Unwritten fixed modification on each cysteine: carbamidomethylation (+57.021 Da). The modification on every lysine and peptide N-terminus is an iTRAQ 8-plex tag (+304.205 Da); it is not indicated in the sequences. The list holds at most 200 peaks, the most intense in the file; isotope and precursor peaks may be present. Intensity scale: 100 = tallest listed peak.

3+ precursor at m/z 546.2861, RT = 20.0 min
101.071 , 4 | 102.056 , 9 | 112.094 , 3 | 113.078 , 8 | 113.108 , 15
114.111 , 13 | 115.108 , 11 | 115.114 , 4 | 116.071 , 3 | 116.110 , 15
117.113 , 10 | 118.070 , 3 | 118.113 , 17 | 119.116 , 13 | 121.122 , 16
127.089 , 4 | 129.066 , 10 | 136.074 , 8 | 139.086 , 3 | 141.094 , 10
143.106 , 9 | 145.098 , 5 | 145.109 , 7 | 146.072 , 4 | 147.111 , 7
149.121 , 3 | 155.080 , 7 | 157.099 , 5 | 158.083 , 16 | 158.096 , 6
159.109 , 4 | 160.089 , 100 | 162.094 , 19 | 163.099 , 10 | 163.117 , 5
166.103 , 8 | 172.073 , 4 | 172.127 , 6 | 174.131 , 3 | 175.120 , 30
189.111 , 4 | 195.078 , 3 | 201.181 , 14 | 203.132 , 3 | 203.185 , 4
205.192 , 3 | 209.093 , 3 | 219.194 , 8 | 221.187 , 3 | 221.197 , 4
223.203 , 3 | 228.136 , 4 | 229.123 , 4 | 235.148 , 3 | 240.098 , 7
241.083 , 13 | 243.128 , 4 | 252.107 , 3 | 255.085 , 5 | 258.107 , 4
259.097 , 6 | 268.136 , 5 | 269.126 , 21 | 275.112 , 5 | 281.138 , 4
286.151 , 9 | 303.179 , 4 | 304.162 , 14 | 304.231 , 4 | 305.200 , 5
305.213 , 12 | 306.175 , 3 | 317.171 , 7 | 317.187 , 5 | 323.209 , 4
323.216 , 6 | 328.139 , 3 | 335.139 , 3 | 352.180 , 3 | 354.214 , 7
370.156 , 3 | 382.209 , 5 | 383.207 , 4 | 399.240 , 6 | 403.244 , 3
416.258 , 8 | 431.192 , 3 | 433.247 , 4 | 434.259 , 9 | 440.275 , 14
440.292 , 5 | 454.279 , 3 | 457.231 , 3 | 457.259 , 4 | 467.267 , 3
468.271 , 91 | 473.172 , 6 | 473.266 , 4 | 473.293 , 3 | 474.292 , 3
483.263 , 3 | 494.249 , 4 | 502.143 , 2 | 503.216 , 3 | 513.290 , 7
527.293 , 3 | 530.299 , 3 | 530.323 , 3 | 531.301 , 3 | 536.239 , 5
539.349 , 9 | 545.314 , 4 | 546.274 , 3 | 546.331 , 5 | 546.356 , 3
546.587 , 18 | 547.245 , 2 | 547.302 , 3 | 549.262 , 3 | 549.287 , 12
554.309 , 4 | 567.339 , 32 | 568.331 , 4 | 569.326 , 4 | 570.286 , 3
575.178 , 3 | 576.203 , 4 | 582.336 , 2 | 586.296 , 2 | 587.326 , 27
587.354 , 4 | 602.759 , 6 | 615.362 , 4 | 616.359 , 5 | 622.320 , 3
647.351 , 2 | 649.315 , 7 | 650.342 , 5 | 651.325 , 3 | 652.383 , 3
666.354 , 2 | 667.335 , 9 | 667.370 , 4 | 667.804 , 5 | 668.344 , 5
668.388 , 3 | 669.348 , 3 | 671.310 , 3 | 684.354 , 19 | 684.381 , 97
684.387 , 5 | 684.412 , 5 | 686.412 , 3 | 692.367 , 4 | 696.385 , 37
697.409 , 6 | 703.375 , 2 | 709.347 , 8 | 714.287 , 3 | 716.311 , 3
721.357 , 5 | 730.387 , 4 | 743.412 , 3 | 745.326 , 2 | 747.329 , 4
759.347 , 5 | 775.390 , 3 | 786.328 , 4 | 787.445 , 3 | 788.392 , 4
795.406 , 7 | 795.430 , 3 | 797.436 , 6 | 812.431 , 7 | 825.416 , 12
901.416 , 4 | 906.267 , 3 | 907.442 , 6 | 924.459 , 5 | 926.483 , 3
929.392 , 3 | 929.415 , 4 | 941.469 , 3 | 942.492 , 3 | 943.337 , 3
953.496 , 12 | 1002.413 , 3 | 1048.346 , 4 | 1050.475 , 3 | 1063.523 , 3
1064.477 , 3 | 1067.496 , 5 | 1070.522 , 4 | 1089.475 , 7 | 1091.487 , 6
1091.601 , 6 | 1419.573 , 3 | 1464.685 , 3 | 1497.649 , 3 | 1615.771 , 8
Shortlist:
#1 YVEEQPGNLQR (confidence 0.99)
Mods: only the fixed ones | Matched intensity: 40% | Bond coverage: 10 of 10 | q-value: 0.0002 | Species: Mus musculus | Precursor neutral mass: 1635.836 Da | Stretches of unproven order: none
Identified fragments:
- y1, 175.120
- y2, 303.179
- y3, 416.258
- y4, 530.299
- y5, 587.326
- y6, 684.381
- y7, 812.431
- y8, 941.469
- y9, 1070.522
- b1, 468.271
- b2, 567.339
- b3, 696.385
- b4, 825.416
- b5, 953.496
- y2-NH3, 286.151
- y3-NH3, 399.240
- y7-NH3, 795.406
- y8-NH3, 924.459
- a1, 440.275
- a2, 539.349
- a3, 668.388
- a4, 797.436
- PGN internal, 269.126
- PGNL internal, 382.209
- imm(Q), 101.071
- imm(E), 102.056
- imm(Y), 136.074
- whole tag, 305.213
- reporter, 113.108
- reporter, 114.111
- reporter, 115.108
- reporter, 115.114
- reporter, 116.110
- reporter, 117.113
- reporter, 118.113
- reporter, 119.116
- reporter, 121.122

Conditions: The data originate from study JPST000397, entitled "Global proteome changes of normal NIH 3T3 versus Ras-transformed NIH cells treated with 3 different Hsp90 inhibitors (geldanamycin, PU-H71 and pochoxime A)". Sample source (organism): Mus musculus. Sample conditions: material: cultured fibroblast cells; time: 24 h treatment; medium: DMEM with 10% fetal bovine serum; mixed in run: normal NIH-3T3 and Ras-transformed NIH-3T3 cells treated with vehicle (DMSO), geldanamycin, PU-H71 or pochoxime A. Proteins were digested with trypsin. Mass spectrometer used: TripleTOF 5600.